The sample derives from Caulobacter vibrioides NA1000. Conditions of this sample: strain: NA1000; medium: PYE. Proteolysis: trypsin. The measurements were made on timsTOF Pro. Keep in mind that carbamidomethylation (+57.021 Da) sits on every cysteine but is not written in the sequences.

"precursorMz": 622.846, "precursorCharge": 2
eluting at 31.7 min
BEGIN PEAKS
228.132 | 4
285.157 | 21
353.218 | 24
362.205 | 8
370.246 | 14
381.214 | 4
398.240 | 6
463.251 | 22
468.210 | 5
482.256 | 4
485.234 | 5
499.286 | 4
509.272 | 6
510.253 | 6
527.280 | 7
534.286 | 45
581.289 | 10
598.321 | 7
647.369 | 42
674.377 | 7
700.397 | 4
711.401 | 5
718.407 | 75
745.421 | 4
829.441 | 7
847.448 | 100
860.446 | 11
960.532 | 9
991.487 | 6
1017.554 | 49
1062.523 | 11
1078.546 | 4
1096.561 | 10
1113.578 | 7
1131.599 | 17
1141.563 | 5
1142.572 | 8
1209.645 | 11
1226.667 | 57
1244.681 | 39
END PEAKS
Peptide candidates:
* LNGLEALATTGGK, very high
Share of listed intensity explained: 75%; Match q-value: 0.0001; Source protein: TonB-dependent receptor (CCNA_00451, A0A0H3C3S0); Position in protein: 122-134; Precursor neutral mass: 1243.677 Da; Order taken from the database: T10-K13
Ion assignments:
* 847.448 = y_9
* 718.407 = y_8
* 1017.554 = y_11
* 534.286 = y_6
* 647.369 = y_7
* 1244.681 = precursor
* 463.251 = y_5
* 285.157 = b_3
* 1131.599 = y_12
* 370.246 = a_4
* 581.289 = b_6-NH3
* 960.532 = y_10
* 362.205 = y_4
* 527.280 = b_5
* 1113.578 = y_12-H2O
* 598.321 = b_6
* 829.441 = y_9-H2O
* 398.240 = b_4
* 510.253 = b_5-NH3
* 509.272 = b_5-H2O
* 711.401 = b_7
* 228.132 = b_2
* 499.286 = a_5
* 381.214 = b_4-NH3
* 700.397 = y_8-H2O